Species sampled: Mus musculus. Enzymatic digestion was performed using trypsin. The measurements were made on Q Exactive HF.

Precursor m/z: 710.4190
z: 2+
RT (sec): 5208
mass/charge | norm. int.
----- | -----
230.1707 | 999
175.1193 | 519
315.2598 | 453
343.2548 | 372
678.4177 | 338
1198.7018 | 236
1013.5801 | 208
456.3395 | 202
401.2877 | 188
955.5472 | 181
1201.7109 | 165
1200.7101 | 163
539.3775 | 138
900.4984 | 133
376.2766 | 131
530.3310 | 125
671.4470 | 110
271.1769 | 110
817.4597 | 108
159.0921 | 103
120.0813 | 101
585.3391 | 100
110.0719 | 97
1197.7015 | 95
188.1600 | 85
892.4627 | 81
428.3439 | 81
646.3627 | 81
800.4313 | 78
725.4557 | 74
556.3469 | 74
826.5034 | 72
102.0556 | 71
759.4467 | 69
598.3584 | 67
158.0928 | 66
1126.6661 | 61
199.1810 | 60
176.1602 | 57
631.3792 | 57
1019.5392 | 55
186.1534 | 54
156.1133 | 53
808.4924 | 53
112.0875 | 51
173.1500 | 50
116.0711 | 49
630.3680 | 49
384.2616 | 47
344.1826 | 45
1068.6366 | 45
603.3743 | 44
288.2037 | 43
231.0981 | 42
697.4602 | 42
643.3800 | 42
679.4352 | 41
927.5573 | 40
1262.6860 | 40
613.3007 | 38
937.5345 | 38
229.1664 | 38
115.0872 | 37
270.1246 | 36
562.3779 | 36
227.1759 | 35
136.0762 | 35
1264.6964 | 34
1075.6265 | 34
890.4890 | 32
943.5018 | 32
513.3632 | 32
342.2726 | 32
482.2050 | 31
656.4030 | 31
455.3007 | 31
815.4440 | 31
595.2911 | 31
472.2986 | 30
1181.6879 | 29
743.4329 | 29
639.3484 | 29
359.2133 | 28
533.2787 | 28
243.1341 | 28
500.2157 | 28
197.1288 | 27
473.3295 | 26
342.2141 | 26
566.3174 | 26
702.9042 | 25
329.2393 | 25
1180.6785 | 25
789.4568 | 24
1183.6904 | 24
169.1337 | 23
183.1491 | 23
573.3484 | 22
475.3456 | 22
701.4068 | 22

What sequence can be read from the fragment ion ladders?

The neutral mass is 1418.823 Da for the 2+ precursor at m/z 710.4190.

y series, reading in from the C-terminus, initial value water plus a proton (19.018):
y1 175.1193: +156.1015 = R
y2 288.2037: +113.0844 = L/I
y3 401.2877: +113.0840 = L/I
y4 530.3310: +129.0433 = E
y5 631.3792: +101.0482 = T
y6 817.4597: +186.0805 = W
Between the last y ion and the whole peptide (MH+): 602.37 = a stretch that the mass alone does not identify

b ions, from the N-terminus, starting at a proton (1.007):
b1 343.2548: +342.2475 = L/I with the terminal +229.16
b2 456.3395: +113.0847 = L/I
b3 603.3743: +147.0348 = M(+15.99)
b4 789.4568: +186.0825 = W
b6 1019.5392: +230.0824 = possibly E + T (order not shown)
From the last b ion to the whole peptide (MH+ - H2O): 382.28 = a stretch that the mass alone does not identify

The match is [TMT6plex]-ILM[Oxidation]WTELIR (calculated mass 1418.816 Da). The ladders do not distinguish L from I.

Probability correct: 0.99
Fragment assignments:
mz,ion
175.1193,y(1)
288.2037,y(2)
401.2877,y(3)
530.3310,y(4)
631.3792,y(5)
817.4597,y(6)
343.2548,b(1)
456.3395,b(2)
603.3743,b(3)
789.4568,b(4)
1019.5392,b(6)
158.0928,y(1)-NH3
271.1769,y(2)-NH3
384.2616,y(3)-NH3
800.4313,y(6)-NH3
900.4984,y(7)-CH4SO
1013.5801,y(8)-CH4SO
539.3775,b(3)-CH4SO
725.4557,b(4)-CH4SO
826.5034,b(5)-CH4SO
955.5472,b(6)-CH4SO
1068.6366,b(7)-CH4SO
315.2598,a(1)
428.3439,a(2)
678.4177,prec-CH4SO²⁺
701.4068,prec-H2O²⁺
344.1826,internal TEL
102.0556,immonium E
112.0875,immonium R-NH3
159.0921,immonium W
230.1707,intact tag